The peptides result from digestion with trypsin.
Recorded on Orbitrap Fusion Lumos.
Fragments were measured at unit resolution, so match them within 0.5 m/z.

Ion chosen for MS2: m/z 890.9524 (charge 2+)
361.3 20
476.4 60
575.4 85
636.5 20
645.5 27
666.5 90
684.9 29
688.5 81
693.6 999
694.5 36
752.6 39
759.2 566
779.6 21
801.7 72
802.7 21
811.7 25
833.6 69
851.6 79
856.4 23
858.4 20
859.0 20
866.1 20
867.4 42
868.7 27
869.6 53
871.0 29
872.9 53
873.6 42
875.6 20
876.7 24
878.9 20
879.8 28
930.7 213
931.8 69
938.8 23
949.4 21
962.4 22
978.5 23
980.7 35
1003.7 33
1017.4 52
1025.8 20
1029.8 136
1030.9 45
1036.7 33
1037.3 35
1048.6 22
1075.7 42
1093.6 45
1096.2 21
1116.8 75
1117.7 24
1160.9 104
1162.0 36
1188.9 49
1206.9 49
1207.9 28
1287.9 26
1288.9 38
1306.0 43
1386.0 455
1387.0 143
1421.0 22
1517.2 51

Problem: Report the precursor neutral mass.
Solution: First m/z − 1.00728, then × 2: 1779.890 Da.

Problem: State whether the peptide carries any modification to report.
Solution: Nope.

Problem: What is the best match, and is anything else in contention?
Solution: TYMPQMVELLVDSVR (firm)

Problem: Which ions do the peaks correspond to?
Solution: {"y12^2": 693.6, "y13^2": 759.2, "y12": 1386.0, "y8": 930.7, "y12+i": 1387.0, "y9": 1029.8, "y10": 1160.9, "y5": 575.4, "y6": 688.5, "b7": 851.6, "y7": 801.7, "b7-18": 833.6, "y8+i": 931.8, "y4": 476.4, "b10-18": 1188.9, "b10": 1206.9, "b9": 1093.6, "y9+i": 1030.9, "b11": 1306.0, "b9-18": 1075.7, "b6": 752.6, "y10+i": 1162.0, "b8": 980.7, "b10+i": 1207.9, "b11-18": 1287.9, "b12": 1421.0, "y7+i": 802.7, "y3": 361.3}

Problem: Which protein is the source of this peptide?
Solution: Alpha-MPP (SELMODRAFT_183257, D8SW59), residues 168 to 182 (shared; other genes: 1).

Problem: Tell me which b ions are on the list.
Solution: b6, b7, b8, b9, b10, b11 and b12.